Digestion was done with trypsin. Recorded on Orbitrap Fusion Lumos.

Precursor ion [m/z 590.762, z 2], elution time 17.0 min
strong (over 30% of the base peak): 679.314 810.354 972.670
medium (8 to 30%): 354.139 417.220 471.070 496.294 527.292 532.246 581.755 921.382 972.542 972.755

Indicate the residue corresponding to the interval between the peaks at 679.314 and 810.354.
For a gap of 131.040, the match is methionine (M), with residue mass 131.040.

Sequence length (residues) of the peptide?
The peptide is 9 residues long.

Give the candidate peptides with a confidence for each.
QNQMFDNQR (99%)

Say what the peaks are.
  354.139 b3-NH3
  417.220 y3
  532.246 y4
  581.755 precursor-H2O²⁺
  679.314 y5
  810.354 y6
  921.382 y7-NH3

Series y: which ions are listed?
y3, y4, y5 and y6.

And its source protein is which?
SMC3 protein (SS50377_13743, V6LR19), residues 402 to 410.

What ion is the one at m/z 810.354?
Ion y6 is the peak at m/z 810.354: the last 6 residues (MFDNQR), charge 1+.